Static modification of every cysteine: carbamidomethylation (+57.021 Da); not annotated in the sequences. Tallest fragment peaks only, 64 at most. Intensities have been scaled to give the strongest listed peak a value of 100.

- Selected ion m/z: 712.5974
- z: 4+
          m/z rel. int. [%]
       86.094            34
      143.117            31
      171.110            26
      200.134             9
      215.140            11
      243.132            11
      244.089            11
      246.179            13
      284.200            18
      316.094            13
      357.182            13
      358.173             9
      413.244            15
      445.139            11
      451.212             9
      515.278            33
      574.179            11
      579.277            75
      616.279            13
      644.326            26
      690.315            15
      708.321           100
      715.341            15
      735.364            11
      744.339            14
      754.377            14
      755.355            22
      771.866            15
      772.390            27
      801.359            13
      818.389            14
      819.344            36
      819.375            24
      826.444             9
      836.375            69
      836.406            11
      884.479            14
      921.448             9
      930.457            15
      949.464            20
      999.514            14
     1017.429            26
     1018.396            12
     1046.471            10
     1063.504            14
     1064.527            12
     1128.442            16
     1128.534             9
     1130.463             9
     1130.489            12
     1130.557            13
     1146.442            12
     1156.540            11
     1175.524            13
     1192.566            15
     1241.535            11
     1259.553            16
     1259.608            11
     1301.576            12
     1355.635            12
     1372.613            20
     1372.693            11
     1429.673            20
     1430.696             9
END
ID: AVIESENSAERDQLLENLQEGM[Oxidation]EVK (confidence 99%)
Modified residues: oxidation on M22
Elemental formula: C117H195N33O47S
Calculated monoisotopic mass: 2846.3604 Da
Precursor mass error: +0.0 ppm
Share of listed intensity explained: 55%
Bonds covered: 13 of 24
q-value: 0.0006
Source protein: Small ribosomal subunit protein bS1 (rpsA, P0AG69)
Taxon: Escherichia coli
Precursor neutral mass: 2846.360 Da
Peaks accounted for:
86.094  immonium L/I
143.117  a2
171.110  b2
215.140  internal IE-28
243.132  internal IE
246.179  y2
284.200  b3
413.244  b4
515.278  y5-64
579.277  y5
644.326  y11-18^2+
690.315  y6-18
708.321  y6
715.341  b13^2+
771.866  b14^2+
819.344  y7-17
836.375  y7
949.464  y8
1046.471  y9-17
1063.504  y9
1175.524  y10-17
1192.566  y10
1301.576  b12
1429.673  b13

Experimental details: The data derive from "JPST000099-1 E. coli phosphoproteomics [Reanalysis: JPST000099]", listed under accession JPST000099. Biological source: Escherichia coli. Sample conditions: extract: phosphopeptide enrichment. Proteins were cut into peptides with trypsin. The peptides were measured on TripleTOF 5600.